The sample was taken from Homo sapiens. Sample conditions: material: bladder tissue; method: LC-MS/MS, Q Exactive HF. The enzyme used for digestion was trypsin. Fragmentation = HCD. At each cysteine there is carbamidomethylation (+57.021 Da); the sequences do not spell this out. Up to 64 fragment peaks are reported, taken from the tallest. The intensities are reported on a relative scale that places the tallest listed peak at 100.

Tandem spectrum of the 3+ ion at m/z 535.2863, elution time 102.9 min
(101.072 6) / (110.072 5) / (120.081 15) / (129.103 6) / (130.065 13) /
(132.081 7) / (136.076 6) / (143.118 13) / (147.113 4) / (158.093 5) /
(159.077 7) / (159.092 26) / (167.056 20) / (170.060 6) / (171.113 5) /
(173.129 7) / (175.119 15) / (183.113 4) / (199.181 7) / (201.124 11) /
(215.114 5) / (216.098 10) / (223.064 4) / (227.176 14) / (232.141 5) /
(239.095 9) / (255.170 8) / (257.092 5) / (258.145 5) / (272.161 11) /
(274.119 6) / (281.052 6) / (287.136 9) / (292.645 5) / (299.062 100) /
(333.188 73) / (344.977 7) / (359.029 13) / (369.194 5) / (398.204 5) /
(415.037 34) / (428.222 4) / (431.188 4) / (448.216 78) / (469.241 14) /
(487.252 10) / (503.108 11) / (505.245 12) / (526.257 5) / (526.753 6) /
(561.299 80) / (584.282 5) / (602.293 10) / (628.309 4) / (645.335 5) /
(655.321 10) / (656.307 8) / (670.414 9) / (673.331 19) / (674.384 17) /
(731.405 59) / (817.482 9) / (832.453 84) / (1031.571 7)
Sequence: WSLSQAVTGLIDTGR
ID confidence: high, 99%
Other candidates: -
Mods: none
Chemical formula: C70H114N20O23
Matched intensity: 63%
Bonds covered: 11 of 14
Precursor neutral mass: 1602.837 Da
Residues whose order the peaks leave open: W1-S2, L3-Q5
Fragment matches: y1 175.119, y2 232.141, y3 333.188, y4 448.216, y5 561.299, y6 674.384, y7 731.405, y8 832.453, b2 274.119, b5 602.293, b6 673.331, y1-NH3 158.093, y2-NH3 215.114, y4-NH3 431.188, y4-NH3++ 216.098, b3-H2O 369.194, b5-H2O 584.282, b6-H2O 655.321, b6-NH3 656.307, a6 645.335, int AV-CO 143.118, int TG 159.077, int AV 171.113, int SL-CO 173.129, int SL-H2O 183.113, int LI-CO 199.181, int SL 201.124, int LI 227.176, int VTG 258.145, int AVT 272.161, int SQA 287.136, immonium Q 101.072, immonium W 159.092